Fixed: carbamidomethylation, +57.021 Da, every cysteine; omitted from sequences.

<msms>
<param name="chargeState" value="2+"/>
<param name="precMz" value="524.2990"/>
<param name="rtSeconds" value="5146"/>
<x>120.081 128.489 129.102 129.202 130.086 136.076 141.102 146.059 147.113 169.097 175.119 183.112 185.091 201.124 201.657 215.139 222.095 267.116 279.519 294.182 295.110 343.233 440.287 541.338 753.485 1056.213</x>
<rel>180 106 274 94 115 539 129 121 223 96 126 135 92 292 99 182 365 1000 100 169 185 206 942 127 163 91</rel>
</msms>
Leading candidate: MYLVTPPVK - 0.99
Mods: none
Elemental formula: C50H82N10O12S
Theoretical neutral mass: 1046.5834 Da
Bonds covered: 5 of 8
From protein: Uncharacterized protein (KXV57_005889, A0A229WQH1)
Position in protein: 84-92
Measured neutral mass: 1046.583 Da
Residues the ladder does not order: M1-Y2, L3-V4, P7-V8
Ion assignments: 129.102 = y1-H2O | 130.086 = y1-NH3 | 136.076 = Y immonium | 147.113 = y1 | 183.112 = int(VT-H2O) | 201.124 = int(VT) | 267.116 = a2 | 294.182 = int(PPV) | 295.110 = b2 | 343.233 = y3 | 440.287 = y4 | 541.338 = y5 | 753.485 = y7

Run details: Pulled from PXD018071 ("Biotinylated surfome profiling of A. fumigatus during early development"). The sample was obtained from Aspergillus fumigatus CEA10. The sample: strain: CEA10; extract: SDS buffer extract. The enzyme used for digestion was trypsin. Instrument for these spectra: Q Exactive HF.